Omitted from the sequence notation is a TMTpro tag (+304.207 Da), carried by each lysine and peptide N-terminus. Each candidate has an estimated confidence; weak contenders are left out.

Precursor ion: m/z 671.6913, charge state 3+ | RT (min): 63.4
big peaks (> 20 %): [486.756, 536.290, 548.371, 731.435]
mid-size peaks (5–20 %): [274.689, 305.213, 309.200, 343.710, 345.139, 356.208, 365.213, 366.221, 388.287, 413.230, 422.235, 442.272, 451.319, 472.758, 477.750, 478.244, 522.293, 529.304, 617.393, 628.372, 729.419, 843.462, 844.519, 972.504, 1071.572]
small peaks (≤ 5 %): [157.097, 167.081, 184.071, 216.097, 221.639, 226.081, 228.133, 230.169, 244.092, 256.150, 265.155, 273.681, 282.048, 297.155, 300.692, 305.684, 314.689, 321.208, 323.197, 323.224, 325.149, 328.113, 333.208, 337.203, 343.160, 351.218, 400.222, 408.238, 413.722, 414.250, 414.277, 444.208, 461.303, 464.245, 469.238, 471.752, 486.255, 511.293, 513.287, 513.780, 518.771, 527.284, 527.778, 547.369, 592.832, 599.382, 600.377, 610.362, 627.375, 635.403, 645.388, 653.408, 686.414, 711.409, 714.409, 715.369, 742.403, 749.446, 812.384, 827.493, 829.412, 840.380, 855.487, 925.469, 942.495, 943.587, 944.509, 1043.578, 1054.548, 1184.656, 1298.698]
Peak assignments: 486.756 -> b6^2+, 548.371 -> y2, 731.435 -> y4-H3PO4, 536.290 -> b7^2+, 422.235 -> b5^2+, 628.372 -> b3, 451.319 -> y1, 972.504 -> b6, 366.221 -> y4-H3PO4^2+, 617.393 -> y3-H3PO4, 1071.572 -> b7, 413.230 -> b5-H2O^2+, 442.272 -> b1, 529.304 -> b2, 729.419 -> b4, 274.689 -> y2^2+, 356.208 -> b4-H2O^2+, 844.519 -> y5-H3PO4, 477.750 -> b6-H2O^2+, 365.213 -> b4^2+, 305.213 -> tag ion, 843.462 -> b5, 309.200 -> y3-H3PO4^2+, 478.244 -> b6-NH3^2+, 345.139 -> internal TNE, 829.412 -> y4, 610.362 -> b3-H2O, 314.689 -> b3^2+, 1184.656 -> b8, 265.155 -> b2^2+, 527.778 -> b7-NH3^2+, 527.284 -> b7-H2O^2+, 216.097 -> internal TN, 942.495 -> y5, 244.092 -> internal NE, 600.377 -> a3, 305.684 -> b3-H2O^2+, 715.369 -> y3, 343.160 -> internal NEV, 711.409 -> b4-H2O, 511.293 -> b2-H2O, 1043.578 -> a7, 444.208 -> internal VTNE, 944.509 -> a6, 413.722 -> b5-NH3^2+, 414.277 -> a1, 812.384 -> y4-NH3, 592.832 -> b8^2+, 325.149 -> internal NEV-H2O, 256.150 -> b2-H2O^2+, 282.048 -> internal NS[Phospho], 228.133 -> internal IN, 943.587 -> y6-H3PO4, 1298.698 -> b9, 1054.548 -> b7-NH3, 925.469 -> y5-NH3, 221.639 -> b1^2+, 226.081 -> internal NE-H2O, 471.752 -> y5^2+
Assignment: HSVTNEVINS[Phospho]PK
Chance of being right: 0.99
Alternative assignments: none in contention
Modified residues: phosphorylation on S10
Matched intensity: 83%
Backbone bonds with an ion: 11 of 11
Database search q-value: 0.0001
Order not shown by the fragments: none

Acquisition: Sample details: fraction: 1. Enzyme used for proteolysis: trypsin. Acquired with HCD fragmentation.